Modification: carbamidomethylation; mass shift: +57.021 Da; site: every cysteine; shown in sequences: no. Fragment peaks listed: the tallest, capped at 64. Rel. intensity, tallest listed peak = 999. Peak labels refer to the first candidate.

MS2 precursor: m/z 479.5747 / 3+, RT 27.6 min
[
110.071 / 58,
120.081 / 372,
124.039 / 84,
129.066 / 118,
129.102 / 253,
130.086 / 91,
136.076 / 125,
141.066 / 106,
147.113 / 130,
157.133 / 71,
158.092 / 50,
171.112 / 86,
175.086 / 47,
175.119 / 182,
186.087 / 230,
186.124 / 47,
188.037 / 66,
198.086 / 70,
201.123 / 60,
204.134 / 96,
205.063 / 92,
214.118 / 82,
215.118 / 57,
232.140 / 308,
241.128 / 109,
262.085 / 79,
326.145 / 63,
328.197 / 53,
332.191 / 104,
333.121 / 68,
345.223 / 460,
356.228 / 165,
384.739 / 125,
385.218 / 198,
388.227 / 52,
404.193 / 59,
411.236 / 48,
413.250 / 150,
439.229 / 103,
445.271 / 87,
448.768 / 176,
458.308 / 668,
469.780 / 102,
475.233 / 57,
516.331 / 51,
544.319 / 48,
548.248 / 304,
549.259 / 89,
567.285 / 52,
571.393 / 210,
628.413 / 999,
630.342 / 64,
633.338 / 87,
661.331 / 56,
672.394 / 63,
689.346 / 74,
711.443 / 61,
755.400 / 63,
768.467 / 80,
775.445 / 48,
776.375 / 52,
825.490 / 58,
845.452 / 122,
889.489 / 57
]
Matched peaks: b4+ = 548.248, y1-H2O+ = 129.102, b3+ = 385.218, y1+ = 147.113, y3+ = 332.191, y1-NH3+ = 130.086, a5+ = 633.338, y4+ = 445.271, y6+ = 689.346, b5+ = 661.331, y7+ = 776.375
First choice: RLDM[+31.9898]LSDELGQK (prob. 0.40)

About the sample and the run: The proteins underwent trypsin digestion. Recorded with HCD fragmentation (instrument: Q Exactive).